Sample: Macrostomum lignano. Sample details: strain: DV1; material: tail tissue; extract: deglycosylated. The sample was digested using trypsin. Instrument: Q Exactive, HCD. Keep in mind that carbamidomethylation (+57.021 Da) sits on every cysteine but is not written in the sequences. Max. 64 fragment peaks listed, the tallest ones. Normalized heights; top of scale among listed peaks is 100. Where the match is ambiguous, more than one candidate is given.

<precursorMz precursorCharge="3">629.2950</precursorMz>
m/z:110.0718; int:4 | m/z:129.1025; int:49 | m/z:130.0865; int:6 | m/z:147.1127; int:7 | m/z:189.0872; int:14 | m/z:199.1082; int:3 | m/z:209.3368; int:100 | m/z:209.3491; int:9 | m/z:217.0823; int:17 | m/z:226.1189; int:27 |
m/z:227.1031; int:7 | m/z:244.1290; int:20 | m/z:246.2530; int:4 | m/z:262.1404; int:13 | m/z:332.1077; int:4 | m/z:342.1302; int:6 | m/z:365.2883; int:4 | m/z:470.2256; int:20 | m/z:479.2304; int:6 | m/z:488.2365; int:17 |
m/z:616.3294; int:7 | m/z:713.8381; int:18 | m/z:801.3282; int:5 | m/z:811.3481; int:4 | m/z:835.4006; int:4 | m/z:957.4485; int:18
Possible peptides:
* SEDKPEDKPEDKPEDK: secure, 98%
PTMs: none
Molecular formula: C78H124N20O34
Precursor error: +2.3 ppm
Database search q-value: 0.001
Protein match: Lethal giant larvae homologue 2 domain-containing protein (BOX15_Mlig021097g1, A0A267EPQ3)
Assignments:
y1-H2O	129.1025
y1-NH3	130.0865
y1	147.1127
a2	189.0872
PE-CO internal	199.1082
b2	217.0823
PE internal	227.1031
y2-H2O	244.1290
y2	262.1404
b3	332.1077
PED internal	342.1302
y4-H2O	470.2256
y8++	479.2304
y4	488.2365
y5	616.3294
y12++	713.8381
b7	801.3282
y14++	835.4006
y8	957.4485